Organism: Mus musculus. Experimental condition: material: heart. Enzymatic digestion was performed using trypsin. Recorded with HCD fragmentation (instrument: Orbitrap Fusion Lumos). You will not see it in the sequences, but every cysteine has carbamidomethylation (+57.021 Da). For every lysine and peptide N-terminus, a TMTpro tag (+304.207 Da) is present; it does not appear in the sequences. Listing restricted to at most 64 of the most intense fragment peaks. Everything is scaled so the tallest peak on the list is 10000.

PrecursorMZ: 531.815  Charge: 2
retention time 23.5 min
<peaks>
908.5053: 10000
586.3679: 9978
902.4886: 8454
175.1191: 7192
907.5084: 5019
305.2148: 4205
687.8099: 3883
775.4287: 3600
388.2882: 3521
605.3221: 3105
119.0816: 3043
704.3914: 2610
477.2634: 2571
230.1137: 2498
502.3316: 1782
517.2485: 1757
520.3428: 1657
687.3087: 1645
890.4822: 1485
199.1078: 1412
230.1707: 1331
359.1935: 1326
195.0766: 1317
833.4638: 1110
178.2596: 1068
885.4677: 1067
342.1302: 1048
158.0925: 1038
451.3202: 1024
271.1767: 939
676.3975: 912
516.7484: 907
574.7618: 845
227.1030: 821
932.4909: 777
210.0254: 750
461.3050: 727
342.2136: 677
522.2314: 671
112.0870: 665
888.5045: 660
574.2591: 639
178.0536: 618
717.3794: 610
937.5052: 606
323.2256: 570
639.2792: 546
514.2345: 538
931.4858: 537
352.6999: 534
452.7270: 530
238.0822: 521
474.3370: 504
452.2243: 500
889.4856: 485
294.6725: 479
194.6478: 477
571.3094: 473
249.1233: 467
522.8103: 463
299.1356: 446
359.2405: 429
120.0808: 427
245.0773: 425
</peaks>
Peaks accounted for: y1 (175.1191), y3 (359.2405), y6 (586.3679), b2 (477.2634), b4 (605.3221), b5 (704.3914), b6 (775.4287), b7 (888.5045), y1-NH3 (158.0925), y2-NH3 (271.1767), y3-NH3 (342.2136), a5 (676.3975), prec-H2O 2+ (522.8103), Imm-R-NH3 (112.0870), cleaved tag (305.2148)
Proposed peptide: GDAGVALR
Chance of being right: 98%
Modified residues: only the fixed ones
Calculated mass: 1061.6154 Da
Matched intensity: 35%
Bond coverage: 5 of 7
Organism: Mus musculus
Neutral mass: 1061.615 Da